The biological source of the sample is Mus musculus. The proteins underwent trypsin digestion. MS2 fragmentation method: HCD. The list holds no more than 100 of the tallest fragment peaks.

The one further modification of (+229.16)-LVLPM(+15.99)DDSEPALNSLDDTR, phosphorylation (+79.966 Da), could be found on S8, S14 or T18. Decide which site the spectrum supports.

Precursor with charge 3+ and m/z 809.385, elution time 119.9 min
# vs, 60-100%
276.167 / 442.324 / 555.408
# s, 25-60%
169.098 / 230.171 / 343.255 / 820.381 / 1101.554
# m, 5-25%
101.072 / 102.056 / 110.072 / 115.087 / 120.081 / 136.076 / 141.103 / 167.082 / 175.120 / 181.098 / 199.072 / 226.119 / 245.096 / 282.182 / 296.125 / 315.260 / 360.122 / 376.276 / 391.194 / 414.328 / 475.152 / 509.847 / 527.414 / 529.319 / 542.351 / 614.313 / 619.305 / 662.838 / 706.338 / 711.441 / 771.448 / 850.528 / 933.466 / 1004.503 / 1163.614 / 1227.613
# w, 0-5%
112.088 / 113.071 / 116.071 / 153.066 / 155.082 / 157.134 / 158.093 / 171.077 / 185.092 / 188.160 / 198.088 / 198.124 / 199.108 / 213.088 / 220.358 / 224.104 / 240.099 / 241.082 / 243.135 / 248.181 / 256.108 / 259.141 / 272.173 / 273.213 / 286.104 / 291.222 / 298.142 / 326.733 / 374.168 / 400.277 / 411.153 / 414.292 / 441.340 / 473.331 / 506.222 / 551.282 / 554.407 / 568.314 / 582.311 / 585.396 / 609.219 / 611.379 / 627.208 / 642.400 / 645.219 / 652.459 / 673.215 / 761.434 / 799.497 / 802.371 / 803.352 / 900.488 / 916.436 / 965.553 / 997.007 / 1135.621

The modification is located at S8, i.e. (+229.16)-LVLPM(+15.99)DDS(+79.97)EPALNSLDDTR. Looking at y7 at 820.381, y8 at 933.466 and y10 at 1101.554, the match is with S8, not with S14. y2 at 276.167, y7 at 820.381 and y10 at 1101.554 can be matched with the modification on S8, but not with it on T18.

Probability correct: 99%
Fragment matches: 555.41: b3, 276.17: y2, 442.32: b2, 230.17: intact tag, 1101.55: y10, 820.38: y7, 169.10: PA internal, 343.26: b1, 141.10: PA-CO internal, 933.47: y8, 1004.50: y9, 175.12: y1, 102.06: E immonium, 475.15: PM(+15.99)DD internal, 391.19: y3, 706.34: y6, 315.26: a1, 619.31: y5, 527.41: a3, 360.12: PM(+15.99)D internal, 245.10: PM(+15.99) internal, 414.33: a2, 1227.61: b9-H3PO4, 282.18: PAL internal, 850.53: b6-CH4SO, 506.22: y4, 259.14: y2-NH3, 799.50: b5, 803.35: y7-NH3, 916.44: y8-NH3, 551.28: y10^2, 965.55: b7-CH4SO, 374.17: y3-NH3, 298.14: EPA internal, 802.37: y7-H2O, 652.46: b4, 112.09: R-NH3 immonium, 158.09: y1-NH3